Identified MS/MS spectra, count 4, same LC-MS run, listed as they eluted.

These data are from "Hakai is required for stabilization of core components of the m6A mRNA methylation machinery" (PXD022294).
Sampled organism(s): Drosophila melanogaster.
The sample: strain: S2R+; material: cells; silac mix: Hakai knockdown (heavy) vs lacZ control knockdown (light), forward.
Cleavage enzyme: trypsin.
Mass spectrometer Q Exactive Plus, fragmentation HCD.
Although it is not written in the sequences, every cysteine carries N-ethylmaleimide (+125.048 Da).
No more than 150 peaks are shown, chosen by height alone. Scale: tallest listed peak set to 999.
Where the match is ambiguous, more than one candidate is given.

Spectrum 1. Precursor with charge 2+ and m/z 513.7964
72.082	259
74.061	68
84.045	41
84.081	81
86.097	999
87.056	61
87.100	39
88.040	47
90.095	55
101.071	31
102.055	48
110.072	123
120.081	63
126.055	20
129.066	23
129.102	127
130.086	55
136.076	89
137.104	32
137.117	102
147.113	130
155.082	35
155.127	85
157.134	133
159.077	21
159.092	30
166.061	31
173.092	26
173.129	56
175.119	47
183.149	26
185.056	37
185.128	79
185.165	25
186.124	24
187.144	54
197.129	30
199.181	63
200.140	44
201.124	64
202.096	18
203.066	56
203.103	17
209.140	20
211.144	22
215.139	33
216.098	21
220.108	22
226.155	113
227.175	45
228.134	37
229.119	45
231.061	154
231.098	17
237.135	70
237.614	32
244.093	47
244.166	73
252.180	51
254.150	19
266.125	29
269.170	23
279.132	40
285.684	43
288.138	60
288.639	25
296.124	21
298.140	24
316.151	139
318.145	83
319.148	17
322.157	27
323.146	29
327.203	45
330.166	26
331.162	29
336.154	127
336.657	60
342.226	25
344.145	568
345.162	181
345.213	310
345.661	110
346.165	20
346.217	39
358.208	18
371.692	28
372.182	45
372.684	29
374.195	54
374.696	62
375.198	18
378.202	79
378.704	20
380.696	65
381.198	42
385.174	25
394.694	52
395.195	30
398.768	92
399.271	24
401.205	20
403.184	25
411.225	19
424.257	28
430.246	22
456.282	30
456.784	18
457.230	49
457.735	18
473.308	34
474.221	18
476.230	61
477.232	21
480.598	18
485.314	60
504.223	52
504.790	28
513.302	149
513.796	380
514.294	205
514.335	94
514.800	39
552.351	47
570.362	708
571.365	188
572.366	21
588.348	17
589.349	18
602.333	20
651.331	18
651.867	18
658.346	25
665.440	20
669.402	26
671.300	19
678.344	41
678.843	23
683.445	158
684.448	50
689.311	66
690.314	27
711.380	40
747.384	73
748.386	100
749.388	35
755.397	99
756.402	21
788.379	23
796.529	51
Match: DDLLPKPTK, 0.99
Chemical formula: C46H79N11O15 | Bonds covered: 7 of 8 | Protein: Glucose-6-phosphate 1-dehydrogenase (G6pd, P12646) | Taxon: Drosophila melanogaster
What each peak is: 74.061: imm T | 84.081: imm K-NH3 | 86.097: imm L/I | 87.100: imm L/I M+1 | 88.040: a1 | 129.102: y1-H2O | 130.086: y1-NH3 | 147.113: y1 | 183.149: internal LP-CO | 199.181: internal LL-CO | 201.124: internal DL-CO | 203.066: a2 | 211.144: internal LP | 226.155: internal PK | 227.175: internal LL | 229.119: internal DL | 231.061: b2 | 285.684: y5 2+ | 316.151: a3 | 327.203: y3-H2O | 342.226: y6 2+ | 344.145: b3 | 345.213: y3 | 346.217: y3 M+1 | 398.768: y7 2+ | 399.271: y7 2+ M+1 | 424.257: internal PKPT | 456.282: y8 2+ | 456.784: y8 2+ M+1 | 457.230: b4 | 473.308: y4 | 504.790: precursor-H2O 2+ | 513.796: precursor 2+ | 514.294: precursor 2+ M+1 | 514.800: precursor 2+ M+2 | 552.351: y5-H2O | 570.362: y5 | 571.365: y5 M+1 | 572.366: y5 M+2 | 665.440: y6-H2O | 683.445: y6 | 684.448: y6 M+1 | 796.529: y7
Further peaks fit a co-eluting peptide: HQHATNVPGYWPK [z=3] - 244.166: y2 | 266.125: b2 | 403.184: b3 | 430.246: y3 | 474.221: b4 | 689.311: b6 | 747.384: y6 | 788.379: b7

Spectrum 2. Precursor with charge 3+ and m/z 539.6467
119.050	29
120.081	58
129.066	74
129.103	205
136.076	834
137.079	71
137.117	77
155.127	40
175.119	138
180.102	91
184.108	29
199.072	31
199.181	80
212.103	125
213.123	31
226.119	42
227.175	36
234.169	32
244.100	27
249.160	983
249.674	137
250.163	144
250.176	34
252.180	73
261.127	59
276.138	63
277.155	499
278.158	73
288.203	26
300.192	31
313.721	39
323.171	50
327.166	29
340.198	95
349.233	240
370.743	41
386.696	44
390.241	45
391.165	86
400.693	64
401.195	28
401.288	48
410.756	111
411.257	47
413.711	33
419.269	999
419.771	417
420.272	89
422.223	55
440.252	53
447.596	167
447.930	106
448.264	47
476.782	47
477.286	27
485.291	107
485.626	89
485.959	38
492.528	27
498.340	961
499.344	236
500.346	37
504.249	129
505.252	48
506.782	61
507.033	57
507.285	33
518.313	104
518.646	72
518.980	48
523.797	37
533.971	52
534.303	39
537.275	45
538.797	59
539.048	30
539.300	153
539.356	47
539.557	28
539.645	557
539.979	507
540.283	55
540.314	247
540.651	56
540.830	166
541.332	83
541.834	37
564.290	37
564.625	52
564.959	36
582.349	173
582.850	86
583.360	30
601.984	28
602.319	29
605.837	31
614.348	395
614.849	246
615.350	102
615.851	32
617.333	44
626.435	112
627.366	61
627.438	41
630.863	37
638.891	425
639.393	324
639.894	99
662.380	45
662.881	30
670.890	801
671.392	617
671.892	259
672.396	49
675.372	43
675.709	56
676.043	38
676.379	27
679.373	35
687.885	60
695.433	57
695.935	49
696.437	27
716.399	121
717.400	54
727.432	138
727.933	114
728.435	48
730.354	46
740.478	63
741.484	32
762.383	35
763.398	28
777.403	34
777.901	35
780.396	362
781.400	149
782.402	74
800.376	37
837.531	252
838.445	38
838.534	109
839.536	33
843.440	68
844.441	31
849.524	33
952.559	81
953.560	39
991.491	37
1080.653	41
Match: YLIM[Oxidation]KDPNKPIIR, 0.99
Chemical formula: C74H125N19O19S | Bonds covered: 12 of 12 | Protein: Eukaryotic translation initiation factor 3 subunit D-1 (eIF3d1, Q9VCK0) | Taxon: Drosophila melanogaster
What each peak is: 136.076: imm Y | 137.079: imm Y M+1 | 175.119: y1 | 184.108: internal PN-CO | 199.181: internal LI-CO | 212.103: internal PN | 227.175: internal LI | 249.160: a2 | 249.674: y4 2+ | 250.163: a2 M+1 | 250.176: y4 2+ M+1 | 261.127: internal IM[Oxidation] | 276.138: internal M[Oxidation]K | 277.155: b2 | 278.158: b2 M+1 | 288.203: y2 | 313.721: y5 2+ | 340.198: internal PNK | 370.743: y6 2+ | 390.241: b3 | 391.165: internal M[Oxidation]KD | 401.288: y3 | 410.756: y7-NH3 2+ | 411.257: y7-NH3 2+ M+1 | 419.269: y7 2+ | 419.771: y7 2+ M+1 | 420.272: y7 2+ M+2 | 447.596: y11 3+ | 447.930: y11 3+ M+1 | 448.264: y11 3+ M+2 | 476.782: y8 2+ | 477.286: y8 2+ M+1 | 485.291: y12 3+ | 485.626: y12 3+ M+1 | 485.959: y12 3+ M+2 | 498.340: y4 | 499.344: y4 M+1 | 500.346: y4 M+2 | 504.249: internal IM[Oxidation]KD | 505.252: internal IM[Oxidation]KD M+1 | 518.313: precursor-CH4SO 3+ | 518.646: precursor-CH4SO 3+ M+1 | 518.980: precursor-CH4SO 3+ M+2 | 533.971: precursor-NH3 3+ | 534.303: precursor-NH3 3+ M+1 | 537.275: b4 | 539.645: precursor 3+ | 539.979: precursor 3+ M+1 | 540.314: precursor 3+ M+2 | 540.651: precursor 3+ M+3 | 582.349: y10-CH4SO 2+ | 582.850: y10-CH4SO 2+ M+1 | 605.837: y10-NH3 2+ | 614.348: y10 2+ | 614.849: y10 2+ M+1 | 615.350: y10 2+ M+2 | 615.851: y10 2+ M+3 | 626.435: y5 | 627.438: y5 M+1 | 638.891: y11-CH4SO 2+ | 639.393: y11-CH4SO 2+ M+1 | 639.894: y11-CH4SO 2+ M+2 | 662.380: y11-NH3 2+ | 662.881: y11-NH3 2+ M+1 | 670.890: y11 2+ | 671.392: y11 2+ M+1 | 671.892: y11 2+ M+2 | 672.396: y11 2+ M+3 | 695.433: y12-CH4SO 2+ | 695.935: y12-CH4SO 2+ M+1 | 696.437: y12-CH4SO 2+ M+2 | 716.399: b6-CH4SO | 717.400: b6-CH4SO M+1 | 727.432: y12 2+ | 727.933: y12 2+ M+1 | 728.435: y12 2+ M+2 | 740.478: y6 | 741.484: y6 M+1 | 762.383: b6-H2O | 780.396: b6 | 781.400: b6 M+1 | 782.402: b6 M+2 | 837.531: y7 | 838.534: y7 M+1 | 839.536: y7 M+2 | 952.559: y8 | 953.560: y8 M+1 | 991.491: b8 | 1080.653: y9

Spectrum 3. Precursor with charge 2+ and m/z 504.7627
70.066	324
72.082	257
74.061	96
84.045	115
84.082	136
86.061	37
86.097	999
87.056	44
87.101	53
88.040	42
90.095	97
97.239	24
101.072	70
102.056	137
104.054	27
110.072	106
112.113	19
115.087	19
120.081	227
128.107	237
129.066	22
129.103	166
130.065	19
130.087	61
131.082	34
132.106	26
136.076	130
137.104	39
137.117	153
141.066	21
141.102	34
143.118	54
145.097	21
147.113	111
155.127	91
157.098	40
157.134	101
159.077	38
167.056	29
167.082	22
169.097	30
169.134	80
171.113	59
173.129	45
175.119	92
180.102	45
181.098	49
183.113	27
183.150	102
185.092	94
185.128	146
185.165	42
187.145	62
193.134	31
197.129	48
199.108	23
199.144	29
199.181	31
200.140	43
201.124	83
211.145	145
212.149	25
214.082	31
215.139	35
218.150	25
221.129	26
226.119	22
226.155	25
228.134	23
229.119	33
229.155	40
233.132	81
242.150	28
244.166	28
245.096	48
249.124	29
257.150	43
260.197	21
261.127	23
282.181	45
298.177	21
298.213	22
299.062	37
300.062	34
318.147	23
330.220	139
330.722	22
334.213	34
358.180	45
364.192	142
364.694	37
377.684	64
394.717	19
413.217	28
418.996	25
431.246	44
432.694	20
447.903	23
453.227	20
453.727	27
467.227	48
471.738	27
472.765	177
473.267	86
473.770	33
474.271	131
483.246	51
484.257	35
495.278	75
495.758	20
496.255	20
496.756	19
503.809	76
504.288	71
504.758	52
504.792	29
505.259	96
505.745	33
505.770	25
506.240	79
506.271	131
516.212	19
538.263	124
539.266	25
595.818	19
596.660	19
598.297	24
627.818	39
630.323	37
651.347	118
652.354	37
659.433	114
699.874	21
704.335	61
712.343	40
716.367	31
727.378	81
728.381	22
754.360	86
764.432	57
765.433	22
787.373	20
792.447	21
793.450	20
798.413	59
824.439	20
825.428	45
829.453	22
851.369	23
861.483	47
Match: M[Oxidation]PLLAYER, 0.99
Chemical formula: C45H73N11O13S | Bonds covered: 6 of 7 | Protein: Abnormal oocyte (ao, Q9VKM4) | Taxon: Drosophila melanogaster
What each peak is: 70.066: imm P | 84.045: imm E-H2O | 86.097: imm L/I | 87.101: imm L/I M+1 | 102.056: imm E | 104.054: imm M | 136.076: imm Y | 175.119: y1 | 181.098: b2-CH4SO | 245.096: b2 | 298.213: internal LLA | 358.180: b3 | 431.246: y7 2+ | 467.227: y3 | 472.765: precursor-CH4SO 2+ | 473.267: precursor-CH4SO 2+ M+1 | 473.770: precursor-CH4SO 2+ M+2 | 495.758: precursor-H2O 2+ | 496.255: precursor-NH3 2+ | 496.756: precursor-NH3 2+ M+1 | 538.263: y4 | 539.266: y4 M+1 | 651.347: y5 | 652.354: y5 M+1 | 764.432: y6 | 765.433: y6 M+1 | 861.483: y7

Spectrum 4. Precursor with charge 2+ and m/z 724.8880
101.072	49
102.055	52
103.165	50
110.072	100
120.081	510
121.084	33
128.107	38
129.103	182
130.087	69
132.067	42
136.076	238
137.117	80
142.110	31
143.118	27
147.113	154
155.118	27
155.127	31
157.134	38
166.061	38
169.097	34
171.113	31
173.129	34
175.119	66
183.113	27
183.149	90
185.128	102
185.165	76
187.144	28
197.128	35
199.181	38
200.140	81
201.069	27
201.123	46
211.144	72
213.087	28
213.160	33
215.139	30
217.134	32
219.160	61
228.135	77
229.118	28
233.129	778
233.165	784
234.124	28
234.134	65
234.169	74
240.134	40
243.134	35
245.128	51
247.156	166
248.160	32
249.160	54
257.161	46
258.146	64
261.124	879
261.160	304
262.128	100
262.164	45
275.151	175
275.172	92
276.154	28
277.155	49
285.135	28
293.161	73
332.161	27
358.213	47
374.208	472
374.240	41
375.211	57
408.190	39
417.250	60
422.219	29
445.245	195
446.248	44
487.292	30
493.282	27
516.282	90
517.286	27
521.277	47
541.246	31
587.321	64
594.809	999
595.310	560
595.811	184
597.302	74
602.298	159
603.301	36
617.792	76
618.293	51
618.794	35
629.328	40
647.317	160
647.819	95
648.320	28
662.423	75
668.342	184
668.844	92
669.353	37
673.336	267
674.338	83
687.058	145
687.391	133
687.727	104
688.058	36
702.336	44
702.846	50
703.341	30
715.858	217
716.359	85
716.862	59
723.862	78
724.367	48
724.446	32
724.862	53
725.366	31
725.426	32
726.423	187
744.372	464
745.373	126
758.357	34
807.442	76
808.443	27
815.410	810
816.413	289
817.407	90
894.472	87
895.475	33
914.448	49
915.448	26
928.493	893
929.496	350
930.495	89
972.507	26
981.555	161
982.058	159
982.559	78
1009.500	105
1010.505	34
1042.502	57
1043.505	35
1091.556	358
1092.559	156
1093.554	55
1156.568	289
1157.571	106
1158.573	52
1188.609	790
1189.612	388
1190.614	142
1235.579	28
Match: IFPYLAAACVQK, 0.99
Chemical formula: C69H105N15O17S | Bonds covered: 11 of 11
What each peak is: 101.072: imm Q | 120.081: imm F | 121.084: imm F M+1 | 129.103: y1-H2O | 130.087: y1-NH3 | 136.076: imm Y | 147.113: y1 | 157.134: internal LA-CO | 185.128: internal LA | 200.140: internal VQ-CO | 217.134: internal FP-CO | 228.135: internal VQ | 233.129: internal PY-CO | 233.165: a2 | 234.134: internal PY-CO M+1 | 234.169: a2 M+1 | 245.128: internal FP | 249.160: internal YL-CO | 257.161: y2-H2O | 258.146: y2-NH3 | 261.124: internal PY | 261.160: b2 | 262.128: internal PY M+1 | 262.164: b2 M+1 | 275.172: y2 | 277.155: internal YL | 358.213: b3 | 374.208: internal PYL | 374.240: y3 | 375.211: internal PYL M+1 | 408.190: internal FPY | 445.245: internal PYLA | 446.248: internal PYLA M+1 | 493.282: a4 | 516.282: internal PYLAA | 517.286: internal PYLAA M+1 | 521.277: b4 | 587.321: internal PYLAAA | 594.809: y10 2+ | 595.310: y10 2+ M+1 | 595.811: y10 2+ M+2 | 602.298: y4 | 603.301: y4 M+1 | 668.342: y11 2+ | 668.844: y11 2+ M+1 | 673.336: y5 | 674.338: y5 M+1 | 687.391: b6-H2O | 744.372: y6 | 745.373: y6 M+1 | 815.410: y7 | 816.413: y7 M+1 | 928.493: y8 | 929.496: y8 M+1 | 930.495: y8 M+2 | 1091.556: y9 | 1092.559: y9 M+1 | 1093.554: y9 M+2 | 1188.609: y10 | 1189.612: y10 M+1 | 1190.614: y10 M+2